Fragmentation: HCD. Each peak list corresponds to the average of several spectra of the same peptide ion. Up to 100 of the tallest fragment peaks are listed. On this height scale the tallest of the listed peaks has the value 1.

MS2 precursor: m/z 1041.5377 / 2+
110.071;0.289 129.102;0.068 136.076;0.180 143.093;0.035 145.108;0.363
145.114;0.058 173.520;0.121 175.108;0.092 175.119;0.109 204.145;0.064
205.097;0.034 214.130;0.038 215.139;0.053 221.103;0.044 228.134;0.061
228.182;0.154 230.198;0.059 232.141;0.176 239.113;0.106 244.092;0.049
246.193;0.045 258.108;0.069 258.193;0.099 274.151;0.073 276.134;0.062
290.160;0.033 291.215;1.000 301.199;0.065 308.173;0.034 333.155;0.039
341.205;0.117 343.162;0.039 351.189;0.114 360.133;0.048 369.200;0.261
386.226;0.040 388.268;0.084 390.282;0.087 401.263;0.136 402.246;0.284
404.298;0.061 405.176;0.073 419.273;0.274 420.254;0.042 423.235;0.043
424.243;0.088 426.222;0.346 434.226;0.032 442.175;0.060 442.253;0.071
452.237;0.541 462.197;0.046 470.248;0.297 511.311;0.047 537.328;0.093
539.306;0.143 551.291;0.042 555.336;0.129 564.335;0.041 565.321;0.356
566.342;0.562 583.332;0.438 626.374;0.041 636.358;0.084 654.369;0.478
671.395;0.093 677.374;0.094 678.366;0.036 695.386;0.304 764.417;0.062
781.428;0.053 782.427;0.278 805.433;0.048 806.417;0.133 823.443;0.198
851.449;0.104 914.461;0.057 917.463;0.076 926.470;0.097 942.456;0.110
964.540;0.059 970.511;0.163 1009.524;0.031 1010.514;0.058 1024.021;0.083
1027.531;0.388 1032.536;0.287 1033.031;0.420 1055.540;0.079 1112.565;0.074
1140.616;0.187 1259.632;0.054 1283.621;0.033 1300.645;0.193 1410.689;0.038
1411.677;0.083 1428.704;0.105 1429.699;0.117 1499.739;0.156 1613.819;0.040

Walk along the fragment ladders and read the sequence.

Neutral mass 2081.061 Da (precursor m/z 1041.5377, 2+).

The y series is read from the C-terminus and starts from water plus a proton (19.018):
y1 291.215: +272.197 = K(+144.10)
y2 419.273: +128.058 = Q
y3 566.342: +147.069 = F
y4 695.386: +129.044 = E
y5 823.443: +128.057 = Q
y6 970.511: +147.068 = F
y7 1027.531: +57.020 = G
y8 1140.616: +113.085 = L/I
y(n) 1300.645: +160.029 = perhaps C + G (order unknown)
y(n) 1428.704: +128.059 = Q
y(n) 1499.739: +71.035 = A
Between the last y ion and the whole peptide (MH+): 582.33 = a gap of unknown composition

b ladder as read from the N-terminus, with a proton (1.007) as the base:
b1 232.141: +231.134 = S with the terminal +144.10
b2 369.200: +137.059 = H
b3 470.248: +101.048 = T
b4 583.332: +113.084 = L/I
b5 654.369: +71.037 = A
b6 782.427: +128.058 = Q
b(n) 942.456: +160.029 = perhaps C + G (order unknown)
b(n) 1055.540: +113.084 = L/I
b(n) 1112.565: +57.025 = G
b(n) 1259.632: +147.067 = F

Putting the steps together: [iTRAQ4plex]-SHTLAQ(160.029 Da)LGFQEFQK[iTRAQ4plex]. This is not a full sequence. Leu and Ile weigh the same, so both are written L.

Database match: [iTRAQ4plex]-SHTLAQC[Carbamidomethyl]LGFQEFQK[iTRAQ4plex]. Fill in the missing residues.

C[Carbamidomethyl] accounts for the 160.029 gap (calc. 160.031).
Total: 2081.061 Da calculated, 2081.061 Da from the precursor.

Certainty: 99%
Fragment annotation:
110.07  imm(H)
145.11  cleaved tag
204.15  a1+
205.10  int. GF
215.14  int. TL
221.10  int. HT-H2O
232.14  b1+
239.11  int. HT
258.11  int. QE
276.13  int. FQ
291.22  y1+
333.16  int. GFQ
341.21  a2+
351.19  b2-H2O+
360.13  int. AQC[Carbamidomethyl]
369.20  b2+
401.26  y2-H2O+
402.25  y2-NH3+
405.18  int. FQE
419.27  y2+
423.24  int. HTLA
442.25  a3+
452.24  b3-H2O+
462.20  int. GFQE
470.25  b3+
555.34  a4+
565.32  b4-H2O+
566.34  y3+
583.33  b4+
626.37  a5+
636.36  b5-H2O+
654.37  b5+
677.37  y4-H2O+
678.37  y4-H2O+ iso1
695.39  y4+
764.42  b6-H2O+
782.43  b6+
805.43  y5-H2O+
806.42  y5-NH3+
823.44  y5+
914.46  a7+
917.46  y14-NH3++
942.46  b7+
970.51  y6+
1009.52  y7-H2O+
1010.51  y7-NH3+
1027.53  y7+
1032.54  precursor-H2O++
1033.03  precursor-NH3++
1055.54  b8+
1112.57  b9+
1140.62  y8+
1259.63  b10+
1283.62  y9-NH3+
1300.65  y9+
1410.69  y10-H2O+
1411.68  y10-NH3+
1428.70  y10+
1429.70  y10+ iso1
1499.74  y11+